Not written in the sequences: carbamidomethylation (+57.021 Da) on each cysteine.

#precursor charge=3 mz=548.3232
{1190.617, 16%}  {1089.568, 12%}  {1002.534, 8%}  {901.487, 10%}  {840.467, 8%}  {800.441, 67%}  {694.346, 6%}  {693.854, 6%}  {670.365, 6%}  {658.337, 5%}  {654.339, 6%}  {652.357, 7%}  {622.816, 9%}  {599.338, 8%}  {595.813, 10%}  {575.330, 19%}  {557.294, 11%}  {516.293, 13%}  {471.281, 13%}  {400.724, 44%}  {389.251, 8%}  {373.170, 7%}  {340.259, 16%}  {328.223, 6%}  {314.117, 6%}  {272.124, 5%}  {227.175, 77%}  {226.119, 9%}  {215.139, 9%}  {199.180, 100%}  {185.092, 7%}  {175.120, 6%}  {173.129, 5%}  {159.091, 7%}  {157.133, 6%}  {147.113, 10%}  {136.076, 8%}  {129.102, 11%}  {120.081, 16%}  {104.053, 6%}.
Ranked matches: {"LLLITSTTPQWKKN": "99%"}
Chemical formula: C76H127N19O21 | Intensity explained: 70% | Bond coverage: 9 of 13 | Species: Homo sapiens | Precursor neutral mass: 1641.948 Da | Residues the ladder does not order: P9-Q10, K12-N14
Peak identities: 159.09 = W immonium; 199.18 = a2; 215.14 = internal IT; 226.12 = internal PQ; 227.18 = b2; 328.22 = internal LIT; 340.26 = b3; 389.25 = y3; 400.72 = y6++; 575.33 = y4; 595.81 = y10++; 652.36 = y11++; 800.44 = y6; 901.49 = y7; 1002.53 = y8; 1089.57 = y9; 1190.62 = y10

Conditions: Sample from Homo sapiens. The sample: extract: K-GG peptide immunoprecipitation; dose: 10 mg protein input. For these spectra the fragmentation method was HCD.